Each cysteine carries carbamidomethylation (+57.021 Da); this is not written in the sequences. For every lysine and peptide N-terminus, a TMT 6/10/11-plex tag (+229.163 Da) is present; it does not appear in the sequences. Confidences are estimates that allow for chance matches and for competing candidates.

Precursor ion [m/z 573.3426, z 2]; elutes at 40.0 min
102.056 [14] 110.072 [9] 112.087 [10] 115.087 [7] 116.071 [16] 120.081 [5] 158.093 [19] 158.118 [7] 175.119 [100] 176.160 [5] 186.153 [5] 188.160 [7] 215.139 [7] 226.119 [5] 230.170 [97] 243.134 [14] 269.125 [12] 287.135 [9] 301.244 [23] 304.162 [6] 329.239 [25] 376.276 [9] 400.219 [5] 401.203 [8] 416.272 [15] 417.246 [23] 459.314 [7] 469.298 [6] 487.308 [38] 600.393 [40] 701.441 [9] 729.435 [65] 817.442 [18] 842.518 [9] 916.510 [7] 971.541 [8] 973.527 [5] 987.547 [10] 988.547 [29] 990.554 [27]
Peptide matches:
1. VSALEIER 0.99
Formula: C47[13C]4H89N12[15N]O16
Monoisotopic mass: 1144.6655 Da
Precursor mass error: +4.5 ppm
Order not shown by the fragments: none
Peak assignments: 102.056 [imm E], 112.087 [imm R-17], 158.093 [y1-17], 175.119 [y1], 215.139 [int LE-28], 230.170 [tag ion], 243.134 [int LE], 287.135 [y2-17], 301.244 [a1], 304.162 [y2], 329.239 [b1], 400.219 [y3-17], 401.203 [int SALE], 416.272 [b2], 417.246 [y3], 459.314 [a3], 469.298 [b3-18], 487.308 [b3], 600.393 [b4], 701.441 [a5], 729.435 [b5], 817.442 [y7], 842.518 [b6]

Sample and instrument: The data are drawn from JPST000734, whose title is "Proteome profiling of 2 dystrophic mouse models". Organism of origin: Mus musculus. Recorded for this sample: strain: C57BL/6 background; material: tibialis anterior muscle; health: mixed: healthy and Duchenne muscular dystrophy models; time: 16 weeks of age; multiplexed genotypes: wild type, mdx, mdx52 (3 mice each); fraction: IEF fraction 57. The peptides result from digestion with trypsin. The instrument was Q Exactive, and the fragmentation method was HCD.